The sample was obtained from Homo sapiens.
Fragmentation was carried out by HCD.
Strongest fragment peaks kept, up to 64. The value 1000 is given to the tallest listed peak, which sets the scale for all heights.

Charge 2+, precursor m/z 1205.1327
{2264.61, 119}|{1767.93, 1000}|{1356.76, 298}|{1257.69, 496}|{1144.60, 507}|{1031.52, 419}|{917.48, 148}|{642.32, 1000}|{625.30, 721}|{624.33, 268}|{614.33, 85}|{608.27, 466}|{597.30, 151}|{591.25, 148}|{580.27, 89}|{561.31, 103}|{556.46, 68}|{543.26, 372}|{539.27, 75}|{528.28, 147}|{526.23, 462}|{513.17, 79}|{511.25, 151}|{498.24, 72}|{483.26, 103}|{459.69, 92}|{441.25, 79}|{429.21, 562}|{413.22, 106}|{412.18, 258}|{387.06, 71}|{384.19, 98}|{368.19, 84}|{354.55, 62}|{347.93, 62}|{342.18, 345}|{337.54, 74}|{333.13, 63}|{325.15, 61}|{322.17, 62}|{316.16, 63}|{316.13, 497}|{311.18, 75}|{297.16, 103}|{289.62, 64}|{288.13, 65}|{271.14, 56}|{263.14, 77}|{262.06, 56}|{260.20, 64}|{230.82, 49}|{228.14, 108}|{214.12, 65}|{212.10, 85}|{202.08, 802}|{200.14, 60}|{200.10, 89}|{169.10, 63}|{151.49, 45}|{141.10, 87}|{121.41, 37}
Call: NSNINVPNAEVLLNNEIDWLK
Probability correct: 99%
Modified residues: none; Chemical formula: C106H169N29O35; Monoisotopic mass: 2408.2336 Da; Share of listed intensity explained: 72%; Cleavages seen: 12 of 20; Protein's organism: Homo sapiens; Observed mass: 2408.251 Da
Ion assignments:
{2264.61, 119} <?>|{1767.93, 1000} <y15>|{1356.76, 298} <y11>|{1257.69, 496} <y10>|{1144.60, 507} <y9>|{1031.52, 419} <y8>|{917.48, 148} <y7>|{642.32, 1000} <b6>|{625.30, 721} <b6-NH3>|{624.33, 268} <?>|{614.33, 85} <a6>|{608.27, 466} <?>|{597.30, 151} <?>|{591.25, 148} <?>|{580.27, 89} <?>|{561.31, 103} <y4>|{556.46, 68} <?>|{543.26, 372} <b5>|{539.27, 75} <?>|{528.28, 147} <?>|{526.23, 462} <b5-NH3>|{513.17, 79} <?>|{511.25, 151} <PNAEV internal>|{498.24, 72} <?>|{483.26, 103} <?>|{459.69, 92} <?>|{441.25, 79} <NINV internal>|{429.21, 562} <b4>|{413.22, 106} <?>|{412.18, 258} <b4-NH3>|{387.06, 71} <?>|{384.19, 98} <?>|{368.19, 84} <?>|{354.55, 62} <?>|{347.93, 62} <?>|{342.18, 345} <NIN internal>|{337.54, 74} <?>|{333.13, 63} <?>|{325.15, 61} <?>|{322.17, 62} <?>|{316.16, 63} <?>|{316.13, 497} <b3>|{311.18, 75} <?>|{297.16, 103} <?>|{289.62, 64} <?>|{288.13, 65} <a3>|{271.14, 56} <?>|{263.14, 77} <?>|{262.06, 56} <?>|{260.20, 64} <y2>|{230.82, 49} <?>|{228.14, 108} <NI internal>|{214.12, 65} <NV internal>|{212.10, 85} <PN internal>|{202.08, 802} <b2>|{200.14, 60} <NI-CO internal>|{200.10, 89} <?>|{169.10, 63} <?>|{151.49, 45} <?>|{141.10, 87} <?>|{121.41, 37} <?>